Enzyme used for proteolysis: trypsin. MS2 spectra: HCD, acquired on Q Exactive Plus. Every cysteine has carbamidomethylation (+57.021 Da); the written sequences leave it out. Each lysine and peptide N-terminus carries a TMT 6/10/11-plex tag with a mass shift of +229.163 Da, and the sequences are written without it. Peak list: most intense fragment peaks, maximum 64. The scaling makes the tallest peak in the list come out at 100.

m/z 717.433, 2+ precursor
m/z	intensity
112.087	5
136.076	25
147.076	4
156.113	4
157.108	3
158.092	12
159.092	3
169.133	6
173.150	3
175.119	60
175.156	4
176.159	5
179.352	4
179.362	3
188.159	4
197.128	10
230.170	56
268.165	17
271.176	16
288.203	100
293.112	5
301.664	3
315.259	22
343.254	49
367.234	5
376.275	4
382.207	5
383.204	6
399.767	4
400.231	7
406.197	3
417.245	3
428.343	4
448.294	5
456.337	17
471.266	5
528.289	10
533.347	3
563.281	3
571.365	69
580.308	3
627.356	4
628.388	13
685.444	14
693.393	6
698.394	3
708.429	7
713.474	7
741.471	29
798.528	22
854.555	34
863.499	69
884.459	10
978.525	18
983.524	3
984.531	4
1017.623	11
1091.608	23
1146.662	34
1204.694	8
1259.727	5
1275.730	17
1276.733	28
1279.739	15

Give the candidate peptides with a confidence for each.
LIDGILYELR, 99%

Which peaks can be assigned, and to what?
y_1 175.119
y_2 288.203
y_3 417.245
y_4 580.308
y_5 693.393
y_7 863.499
y_8 978.525
y_9 1091.608
b_1 343.254
b_2 456.337
b_3 571.365
b_4 628.388
b_5 741.471
b_6 854.555
b_7 1017.623
b_8 1146.662
y_1-18 157.108
y_1-17 158.092
y_2-17 271.176
y_4-17 563.281
a_1 315.259
a_2 428.343
a_5 713.474
p-18^2 708.429
internal YE 293.112
internal LYE 406.197
imm(R-17) 112.087
imm(Y) 136.076
whole tag 230.170

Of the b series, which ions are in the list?
b1, b2, b3, b4, b5, b6, b7 and b8.

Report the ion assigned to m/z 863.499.
m/z 863.499 represents y_7, namely the last 7 residues (GILYELR), charge 1+.